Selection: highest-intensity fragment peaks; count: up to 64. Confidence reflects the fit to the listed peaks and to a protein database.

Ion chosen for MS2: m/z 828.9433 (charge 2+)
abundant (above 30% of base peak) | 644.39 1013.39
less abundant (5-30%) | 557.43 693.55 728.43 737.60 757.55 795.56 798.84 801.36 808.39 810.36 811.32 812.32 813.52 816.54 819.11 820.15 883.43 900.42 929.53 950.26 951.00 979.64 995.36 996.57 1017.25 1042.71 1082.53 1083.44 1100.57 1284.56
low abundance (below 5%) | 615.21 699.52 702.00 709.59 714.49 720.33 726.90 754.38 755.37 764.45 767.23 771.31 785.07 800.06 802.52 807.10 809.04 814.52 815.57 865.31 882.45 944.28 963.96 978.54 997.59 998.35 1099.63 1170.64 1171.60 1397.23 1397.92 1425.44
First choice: MQLNQLTAISPIDGR
Est. probability: 0.99
Mods: none
Calculated mass: 1655.8665 Da
Bonds covered: 6 of 14
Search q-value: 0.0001
Observed mass: 1655.872 Da
What each peak is: y5 557.43, b5 615.21, y6 644.39, b6 728.43, y7 757.55, y8-H2O 810.36, b7-H2O or y8-NH3 811.32, parent-H2O++ 820.15, b8-H2O 882.45, b8-NH3 883.43, b8 900.42, y9 929.53, b9-NH3 996.57, b9-NH3 isotope 997.59, b9 1013.39, y10 1042.71, b10-H2O 1082.53, b10 1100.57, y11 1170.64, y11 isotope 1171.60

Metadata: Organisms in this study: Bathymodiolus thermophilus and Bathymodiolus azoricus. The digesting enzyme was trypsin. Fragment m/z values are accurate only to about 0.5.